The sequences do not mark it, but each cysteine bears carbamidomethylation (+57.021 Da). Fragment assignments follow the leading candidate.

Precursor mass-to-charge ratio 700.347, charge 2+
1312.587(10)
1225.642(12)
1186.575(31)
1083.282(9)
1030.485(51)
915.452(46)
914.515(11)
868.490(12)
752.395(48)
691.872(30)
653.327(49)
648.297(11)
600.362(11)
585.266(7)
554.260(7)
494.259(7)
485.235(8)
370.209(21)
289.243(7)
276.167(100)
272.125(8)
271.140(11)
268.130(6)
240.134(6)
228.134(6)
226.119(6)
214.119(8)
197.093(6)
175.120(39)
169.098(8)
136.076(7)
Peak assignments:
175.120	y1 +R
276.167	y2 +T
554.260	y4 +YD
653.327	y5 +V
752.395	y6 +V
915.452	y7 +Y
1030.485	y8 +D
1186.575	y9 +K[Formyl]
214.119	b2 +VN
370.209	b3 +K[Formyl]
485.235	b4 +D
648.297	b5 +Y
197.093	b2-NH3
271.140	int(NK[Formyl])
272.125	int(K[Formyl]D)
136.076	Y immonium
Suggested sequence: VNK[Formyl]DYVVYDTR, probability 0.90
Modified residues: formylation on K3 | Elemental formula: C62H94N16O21 | Theoretical neutral mass: 1398.6779 Da | Explained intensity: 75% | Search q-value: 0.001 | Species: Mus musculus | Observed mass: 1398.679 Da | Order taken from the database: V1-N2, Y8-D9

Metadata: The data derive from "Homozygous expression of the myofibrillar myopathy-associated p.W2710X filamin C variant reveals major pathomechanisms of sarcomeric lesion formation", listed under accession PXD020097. Sample: Mus musculus. The study examines homozygous knock-in mice carrying the myofibrillar myopathy-associated filamin C p.W2711X truncation to uncover mechanisms of sarcomeric lesion formation. Type I and type II fibers were laser-microdissected from soleus muscle of homozygous and wild-type mice and compared by label-free spectral-counting proteomics. The sample: material: soleus muscle fiber sarcoplasm, laser-microdissected; extract: tryptic digest. Protein cleavage by trypsin. Spectra were acquired on Q Exactive.